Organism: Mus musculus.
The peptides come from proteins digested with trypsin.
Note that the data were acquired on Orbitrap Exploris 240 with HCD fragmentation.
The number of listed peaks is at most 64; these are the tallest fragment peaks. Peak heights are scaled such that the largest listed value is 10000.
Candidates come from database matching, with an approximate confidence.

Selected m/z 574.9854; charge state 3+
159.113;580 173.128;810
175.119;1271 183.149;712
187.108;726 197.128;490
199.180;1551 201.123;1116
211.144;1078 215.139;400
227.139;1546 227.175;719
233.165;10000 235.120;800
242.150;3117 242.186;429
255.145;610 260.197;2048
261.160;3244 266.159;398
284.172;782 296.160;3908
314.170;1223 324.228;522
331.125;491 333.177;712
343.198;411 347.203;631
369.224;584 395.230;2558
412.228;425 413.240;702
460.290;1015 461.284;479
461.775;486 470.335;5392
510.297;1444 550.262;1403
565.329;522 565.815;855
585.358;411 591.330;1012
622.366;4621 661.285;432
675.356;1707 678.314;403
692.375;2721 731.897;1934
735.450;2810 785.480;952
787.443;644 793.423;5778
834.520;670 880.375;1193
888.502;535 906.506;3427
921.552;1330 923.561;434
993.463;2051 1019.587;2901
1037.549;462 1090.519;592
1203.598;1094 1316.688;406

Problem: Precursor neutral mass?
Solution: In daltons, 1721.934, from (m/z − 1.00728) × 3.

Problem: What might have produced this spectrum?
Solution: FLISDQPHSIDPLLK
Confidence: 99%

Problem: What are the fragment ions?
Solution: a2 (233.17); y2-H2O (242.19); y2 (260.20); b2 (261.16); int. PLL (324.23); int. SDQ (331.13); y8++ (461.78); y4 (470.34); y9++ (510.30); int. PHSID (550.26); y10-NH3++ (565.82); y5 (585.36); y12++ (675.36); y13++ (731.90); y7 (785.48); y9 (1019.59)

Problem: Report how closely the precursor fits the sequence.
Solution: That is an error of -0.5 ppm, since the calculated m/z is 574.9857.

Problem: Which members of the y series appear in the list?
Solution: y2, y4, y5, y7, y8, y9, y12 and y13.

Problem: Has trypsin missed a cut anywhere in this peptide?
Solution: Zero.